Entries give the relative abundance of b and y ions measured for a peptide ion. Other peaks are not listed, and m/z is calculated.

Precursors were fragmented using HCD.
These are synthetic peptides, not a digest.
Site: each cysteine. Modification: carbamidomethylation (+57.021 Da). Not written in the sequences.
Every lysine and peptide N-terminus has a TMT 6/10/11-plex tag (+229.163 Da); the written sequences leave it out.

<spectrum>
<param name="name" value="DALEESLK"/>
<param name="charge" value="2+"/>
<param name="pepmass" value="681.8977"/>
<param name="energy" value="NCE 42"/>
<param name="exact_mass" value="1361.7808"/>
<mz>345.197 376.276 416.234 489.360 529.318 576.392 658.361 705.434 787.404 834.477 874.436 947.561 987.520 1018.598</mz>
<intensity>100 55 62 16 32 25 33 15 26 11 18 5 3 6</intensity>
<annotation>"b1" "y1" "b2" "y2" "b3" "y3" "b4" "y4" "b5" "y5" "b6" "y6" "b7" "y7"</annotation>
</spectrum>

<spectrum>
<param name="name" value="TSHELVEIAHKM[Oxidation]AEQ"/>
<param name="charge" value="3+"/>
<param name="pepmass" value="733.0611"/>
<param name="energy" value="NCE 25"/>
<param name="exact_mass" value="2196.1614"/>
<mz>147.076 342.679 399.221 448.756 494.192 494.758 513.277 530.276 555.309 569.819 586.818 605.337 651.340 673.867 757.416 851.449 852.496 896.504 988.508 1025.547 1059.545 1209.668</mz>
<intensity>14 14 23 27 12 29 100 20 7 43 21 46 14 32 9 29 32 9 45 18 20 18</intensity>
<annotation>"y1" "b4++" "b5++" "b6++" "y4" "y6++" "b7++" "y7++" "b3" "b8++" "y8++" "b9++" "y9++" "b10++" "y11++" "y5" "b11++" "b6" "y6" "b7" "y7" "b9"</annotation>
</spectrum>

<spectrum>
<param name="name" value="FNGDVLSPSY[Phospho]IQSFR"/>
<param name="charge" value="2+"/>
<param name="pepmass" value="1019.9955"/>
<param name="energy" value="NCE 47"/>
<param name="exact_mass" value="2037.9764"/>
<mz>175.119 322.187 377.239 409.219 491.282 537.278 548.303 650.362 663.330 762.398 875.482 962.514 1077.476 1164.509 1376.661</mz>
<intensity>35 11 23 12 11 7 7 4 100 24 11 7 2 2 1</intensity>
<annotation>"y1" "y2" "b1" "y3" "b2" "y4" "b3" "y5" "b4" "b5" "b6" "b7" "y8" "y9" "y11"</annotation>
</spectrum>

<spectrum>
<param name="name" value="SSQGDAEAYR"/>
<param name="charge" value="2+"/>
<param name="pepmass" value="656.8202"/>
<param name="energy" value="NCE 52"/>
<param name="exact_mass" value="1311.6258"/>
<mz>175.119 317.202 338.182 404.234 409.219 532.293 538.262 589.314 609.299 704.341 775.378 781.348 904.421</mz>
<intensity>100 28 12 22 32 15 4 11 37 91 20 3 11</intensity>
<annotation>"y1" "b1" "y2" "b2" "y3" "b3" "y4" "b4" "y5" "b5" "b6" "y7" "b7"</annotation>
</spectrum>

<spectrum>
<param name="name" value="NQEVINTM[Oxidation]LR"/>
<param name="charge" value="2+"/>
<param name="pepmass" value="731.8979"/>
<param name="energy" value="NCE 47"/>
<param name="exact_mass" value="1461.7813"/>
<mz>175.119 288.203 344.213 472.272 601.314 700.383 813.467 927.510 1028.557</mz>
<intensity>55 14 37 35 100 60 19 14 1</intensity>
<annotation>"y1" "y2" "b1" "b2" "b3" "b4" "b5" "b6" "b7"</annotation>
</spectrum>

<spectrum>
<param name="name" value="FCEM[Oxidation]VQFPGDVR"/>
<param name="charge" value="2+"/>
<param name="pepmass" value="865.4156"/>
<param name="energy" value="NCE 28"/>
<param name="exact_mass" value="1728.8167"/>
<mz>175.119 274.187 377.239 543.289 666.312 690.357 1040.474 1187.543 1456.644</mz>
<intensity>9 100 9 9 5 5 5 9 9</intensity>
<annotation>"y1" "y2" "b1" "y5" "b3" "y6" "b6" "b7" "b10"</annotation>
</spectrum>

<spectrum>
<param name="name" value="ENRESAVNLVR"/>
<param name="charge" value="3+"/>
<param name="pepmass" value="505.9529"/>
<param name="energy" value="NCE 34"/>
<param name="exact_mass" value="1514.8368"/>
<mz>175.119 315.182 359.213 501.314 508.272 565.294 579.323 621.836 671.370</mz>
<intensity>67 17 17 33 17 100 67 83 33</intensity>
<annotation>"y1" "b3++" "b1" "y4" "b7++" "b8++" "y10++" "b9++" "b10++"</annotation>
</spectrum>

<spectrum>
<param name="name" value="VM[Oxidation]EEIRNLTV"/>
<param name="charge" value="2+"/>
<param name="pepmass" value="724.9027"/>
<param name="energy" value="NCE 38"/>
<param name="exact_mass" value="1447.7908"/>
<mz>118.086 219.134 329.239 476.274 502.276 559.297 602.362 605.317 615.839 666.363 715.446 734.359 844.489 847.443 973.531 1120.567 1230.671</mz>
<intensity>4 39 100 8 16 12 21 17 8 9 98 44 19 12 17 7 52</intensity>
<annotation>"y1" "y2" "b1" "b2" "b6++" "b7++" "y5" "b3" "b8++" "b9++" "y6" "b4" "y7" "b5" "y8" "y9" "b8"</annotation>
</spectrum>

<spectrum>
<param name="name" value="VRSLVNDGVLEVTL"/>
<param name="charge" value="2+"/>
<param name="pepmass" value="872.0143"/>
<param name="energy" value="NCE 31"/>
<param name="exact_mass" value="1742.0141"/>
<mz>233.150 332.218 507.301 535.811 585.346 641.888 706.409 755.943 806.467 898.567 1013.594 1070.616 1169.684 1282.768 1411.811 1510.879</mz>
<intensity>10 1 27 5 21 29 100 35 14 1 6 2 7 4 7 2</intensity>
<annotation>"y2" "y3" "b7++" "b8++" "b9++" "b10++" "b11++" "b12++" "b13++" "b6" "b7" "b8" "b9" "b10" "b11" "b12"</annotation>
</spectrum>

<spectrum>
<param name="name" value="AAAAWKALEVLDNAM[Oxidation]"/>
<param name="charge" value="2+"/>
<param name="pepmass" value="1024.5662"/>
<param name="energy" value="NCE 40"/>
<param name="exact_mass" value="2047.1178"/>
<mz>166.053 237.090 301.207 372.244 443.282 514.319 564.850 621.392 685.913 700.398 735.448 791.990 849.503 906.525 1057.656 1128.693 1241.777 1370.820</mz>
<intensity>15 10 36 34 41 49 47 40 100 16 24 5 21 5 9 5 3 3</intensity>
<annotation>"y1" "y2" "b1" "b2" "b3" "b4" "b7++" "b8++" "b9++" "b5" "b10++" "b11++" "b12++" "b13++" "b6" "b7" "b8" "b9"</annotation>
</spectrum>

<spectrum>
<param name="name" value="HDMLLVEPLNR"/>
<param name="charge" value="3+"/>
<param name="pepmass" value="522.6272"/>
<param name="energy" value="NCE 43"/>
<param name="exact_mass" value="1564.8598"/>
<mz>175.119 184.118 241.632 250.153 289.162 307.152 363.694 367.229 402.246 482.256 499.299 613.297 628.341 726.381 727.410 839.465 840.494</mz>
<intensity>19 5 34 6 10 17 5 16 9 100 65 52 12 27 21 6 7</intensity>
<annotation>"y1" "b1++" "b2++" "y4++" "y2" "b3++" "b4++" "b1" "y3" "b2" "y4" "b3" "y5" "b4" "y6" "b5" "y7"</annotation>
</spectrum>

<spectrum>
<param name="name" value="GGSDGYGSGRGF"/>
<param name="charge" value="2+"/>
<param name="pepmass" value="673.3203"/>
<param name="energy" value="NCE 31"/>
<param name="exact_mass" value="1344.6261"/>
<mz>166.086 223.108 287.192 344.213 431.245 436.230 546.272 562.270 580.284 590.781 603.294 766.357 800.369 823.378 910.410 915.396 967.432 1002.428 1059.449</mz>
<intensity>2 7 3 1 3 2 79 31 4 9 8 22 100 15 11 4 11 2 4</intensity>
<annotation>"y1" "y2" "b1" "b2" "b3" "y4" "b4" "b10++" "y6" "b11++" "b5" "b6" "y8" "b7" "b8" "y9" "b9" "y10" "y11"</annotation>
</spectrum>

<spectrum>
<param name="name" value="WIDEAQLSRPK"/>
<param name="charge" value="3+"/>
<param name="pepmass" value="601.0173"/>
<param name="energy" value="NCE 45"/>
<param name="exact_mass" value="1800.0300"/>
<mz>237.168 358.734 376.276 416.250 473.328 479.306 514.824 529.334 579.346 629.430 636.859 644.361 664.862 693.401 716.462 773.403 829.546 844.440 957.604 972.499 1028.641 1085.583 1157.684 1172.615 1272.711 1385.795</mz>
<intensity>5 2 28 41 100 2 9 18 12 2 3 65 1 7 5 53 6 23 5 13 7 2 8 2 11 6</intensity>
<annotation>"y2++" "y4++" "y1" "b1" "y2" "y6++" "y7++" "b2" "y8++" "y3" "y9++" "b3" "b9++" "y10++" "y4" "b4" "y5" "b5" "y6" "b6" "y7" "b7" "y8" "b8" "y9" "y10"</annotation>
</spectrum>

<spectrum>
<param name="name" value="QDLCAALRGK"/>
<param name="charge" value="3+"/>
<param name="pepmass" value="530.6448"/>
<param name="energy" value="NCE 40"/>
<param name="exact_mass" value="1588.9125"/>
<mz>295.203 351.745 358.229 376.276 387.263 422.782 433.297 473.256 502.797 559.339 579.319 586.340 589.398 607.829 616.853 746.370 773.519 817.408 844.557 888.445 1001.529 1004.587 1117.671 1232.698</mz>
<intensity>5 5 27 21 6 9 89 100 9 72 10 45 3 3 43 32 3 30 5 27 5 6 2 5</intensity>
<annotation>"y3++" "y4++" "b1" "y1" "y5++" "y6++" "y2" "b2" "y7++" "y8++" "b8++" "b3" "y3" "b9++" "y9++" "b4" "y5" "b5" "y6" "b6" "b7" "y7" "y8" "y9"</annotation>
</spectrum>